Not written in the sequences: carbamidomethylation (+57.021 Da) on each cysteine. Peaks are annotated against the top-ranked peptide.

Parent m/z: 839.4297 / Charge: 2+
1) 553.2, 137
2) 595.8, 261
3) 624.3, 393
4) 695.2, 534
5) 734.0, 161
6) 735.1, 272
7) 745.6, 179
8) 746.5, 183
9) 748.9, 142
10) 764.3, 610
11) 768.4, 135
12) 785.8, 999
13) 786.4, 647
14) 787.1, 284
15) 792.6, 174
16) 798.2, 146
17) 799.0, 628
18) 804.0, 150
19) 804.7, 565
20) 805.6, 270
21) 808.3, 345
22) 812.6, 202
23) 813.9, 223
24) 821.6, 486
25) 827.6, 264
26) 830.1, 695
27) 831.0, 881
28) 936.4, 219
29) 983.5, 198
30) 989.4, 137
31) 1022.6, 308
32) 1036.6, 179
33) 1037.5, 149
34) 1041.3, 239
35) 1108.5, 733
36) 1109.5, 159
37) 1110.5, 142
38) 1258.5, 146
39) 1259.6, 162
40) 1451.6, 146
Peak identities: y6 624.3 | y7 +A 695.2 | y8 +I 808.3 | y10 +GA 936.4 | y12 +GD 1108.5 | b11 983.5 | b6-NH3 553.2 | b12-H2O 1036.6 | parent-H2O++ 830.1 | y12 isotope 1109.5
Call: QVATAVGDGAIAGYGAEK
How sure: 90%
Theoretical neutral mass: 1676.8370 Da | Intensity explained: 28% | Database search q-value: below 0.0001 | Neutral mass: 1676.845 Da

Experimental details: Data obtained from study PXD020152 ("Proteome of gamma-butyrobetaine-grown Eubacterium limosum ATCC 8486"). Sampled organism(s): Eubacterium limosum. The sample: strain: ATCC 8486; genome: CP019962.1; material: cells; treatment: gamma-butyrobetaine as growth substrate; dose: 50 mM; medium: defined anaerobic low salt medium. Proteolysis was carried out with trypsin. For these measurements the instrument was Orbitrap Fusion. MS2 resolution: low (0.5 m/z tolerance).